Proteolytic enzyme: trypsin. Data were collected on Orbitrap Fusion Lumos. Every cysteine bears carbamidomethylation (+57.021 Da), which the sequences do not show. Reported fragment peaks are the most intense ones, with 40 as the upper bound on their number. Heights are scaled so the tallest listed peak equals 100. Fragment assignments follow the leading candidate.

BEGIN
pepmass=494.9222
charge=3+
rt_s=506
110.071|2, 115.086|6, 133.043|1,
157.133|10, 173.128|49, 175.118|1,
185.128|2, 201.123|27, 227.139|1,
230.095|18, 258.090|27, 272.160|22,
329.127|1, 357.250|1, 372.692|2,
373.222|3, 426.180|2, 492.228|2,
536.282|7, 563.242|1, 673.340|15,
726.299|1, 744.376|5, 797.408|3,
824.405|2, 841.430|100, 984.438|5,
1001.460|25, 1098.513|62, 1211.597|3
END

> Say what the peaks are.
175.118,y1
373.222,y3
536.282,y4
673.340,y5
744.376,y6
372.692,y6^2+
841.430,y7
1001.460,y8
1098.513,y9
201.123,b2
272.160,b3
824.405,y7-17
984.438,y8-17
492.228,y8-18^2+
173.128,a2
157.133,internal-LA-28
185.128,internal-LA
230.095,internal-PC-28
258.090,internal-PC
329.127,internal-CPA
426.180,internal-PCPA
563.242,internal-PCPAH
726.299,internal-PCPAHY
110.071,imm(H)
133.043,imm(C(cam))

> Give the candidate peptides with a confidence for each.
SLAIPCPAHYTPR
Chance of being right: 0.99

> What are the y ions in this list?
y1, y3, y4, y5, y6, y7, y8 and y9.